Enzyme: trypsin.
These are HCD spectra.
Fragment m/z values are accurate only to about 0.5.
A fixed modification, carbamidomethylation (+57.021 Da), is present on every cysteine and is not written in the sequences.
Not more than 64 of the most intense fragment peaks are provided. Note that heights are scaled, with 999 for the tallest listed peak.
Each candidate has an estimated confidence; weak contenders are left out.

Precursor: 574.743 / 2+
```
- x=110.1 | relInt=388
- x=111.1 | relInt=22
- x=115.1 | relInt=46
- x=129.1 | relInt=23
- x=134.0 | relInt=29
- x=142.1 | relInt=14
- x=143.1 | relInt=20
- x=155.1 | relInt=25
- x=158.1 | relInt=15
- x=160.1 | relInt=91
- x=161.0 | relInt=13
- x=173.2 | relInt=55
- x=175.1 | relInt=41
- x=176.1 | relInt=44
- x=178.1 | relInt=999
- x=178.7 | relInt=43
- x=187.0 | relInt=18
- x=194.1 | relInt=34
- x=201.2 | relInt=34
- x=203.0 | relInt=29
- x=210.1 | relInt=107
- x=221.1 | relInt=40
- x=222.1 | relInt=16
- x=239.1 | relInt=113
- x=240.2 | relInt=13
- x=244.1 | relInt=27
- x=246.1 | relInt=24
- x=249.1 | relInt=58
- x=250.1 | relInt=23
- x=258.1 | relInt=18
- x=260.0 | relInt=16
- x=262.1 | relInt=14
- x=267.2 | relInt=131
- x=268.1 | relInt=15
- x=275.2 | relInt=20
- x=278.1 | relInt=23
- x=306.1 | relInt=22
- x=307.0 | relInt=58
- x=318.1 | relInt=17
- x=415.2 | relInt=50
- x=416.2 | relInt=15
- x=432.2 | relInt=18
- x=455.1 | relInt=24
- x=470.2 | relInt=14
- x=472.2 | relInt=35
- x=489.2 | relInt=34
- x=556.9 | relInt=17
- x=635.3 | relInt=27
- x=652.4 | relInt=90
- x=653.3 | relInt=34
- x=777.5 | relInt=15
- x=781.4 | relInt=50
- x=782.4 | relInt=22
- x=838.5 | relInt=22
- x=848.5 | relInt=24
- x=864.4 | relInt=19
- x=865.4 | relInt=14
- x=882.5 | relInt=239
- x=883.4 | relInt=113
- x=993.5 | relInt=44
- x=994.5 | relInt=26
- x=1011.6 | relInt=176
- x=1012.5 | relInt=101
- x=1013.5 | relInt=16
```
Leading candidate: HETEYGPCR, probability 99%
Elemental formula: C47H69N15O17S
Theoretical neutral mass: 1147.4717 Da
Intensity explained: 34%
Observed mass: 1147.471 Da
Annotated peaks: 175.1 [y1], 239.1 [a2], 267.2 [b2], 415.2 [y3-17], 416.2 [y3-17+i], 432.2 [y3], 472.2 [y4-17], 489.2 [y4], 635.3 [y5-17], 652.4 [y5], 653.3 [y5+i], 781.4 [y6], 782.4 [y6+i], 882.5 [y7], 883.4 [y7+i], 993.5 [y8-18], 1011.6 [y8], 1012.5 [y8+i]